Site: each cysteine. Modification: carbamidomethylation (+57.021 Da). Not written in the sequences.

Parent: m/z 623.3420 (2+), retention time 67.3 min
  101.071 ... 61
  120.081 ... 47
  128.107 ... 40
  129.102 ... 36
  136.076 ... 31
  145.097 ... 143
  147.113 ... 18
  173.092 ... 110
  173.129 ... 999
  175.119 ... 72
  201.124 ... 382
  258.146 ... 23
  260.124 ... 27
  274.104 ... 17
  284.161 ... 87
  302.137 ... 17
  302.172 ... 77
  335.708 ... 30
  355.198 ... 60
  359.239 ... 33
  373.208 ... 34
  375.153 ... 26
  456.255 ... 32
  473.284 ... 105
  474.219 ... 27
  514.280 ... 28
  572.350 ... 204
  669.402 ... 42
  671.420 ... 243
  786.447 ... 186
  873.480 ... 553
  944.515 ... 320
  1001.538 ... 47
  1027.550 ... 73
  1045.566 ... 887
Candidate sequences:
#1 TVTASDVVNALR	99%
Monoisotopic mass: 1244.6725 Da
Matched intensity: 92%
Bond coverage: 9 of 11
Precursor neutral mass: 1244.669 Da
Peak assignments: a2 = 173.13; y10 = 1045.57; y8 = 873.48; b2 = 201.12; y9 = 944.52; y6 = 671.42; y5 = 572.35; y7 = 786.45; TA-CO internal = 145.10; TA internal = 173.09; y4 = 473.28; b3-H2O = 284.16; b3 = 302.17; y10-H2O = 1027.55; y1 = 175.12; b4-H2O = 355.20; b4 = 373.21; y3 = 359.24; y4-NH3 = 456.26; y10-H2O++ = 514.28; TAS internal = 260.12; TASD internal = 375.15; ASD internal = 274.10; SDV internal = 302.14

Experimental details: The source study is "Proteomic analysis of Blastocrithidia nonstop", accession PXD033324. The sample: organism: Blastocrithidia nonstop; strain: p57; material: cells; extract: tryptic peptides (FASP). Proteins were proteolysed with trypsin. Note that the data were acquired on LTQ Orbitrap Elite with HCD fragmentation.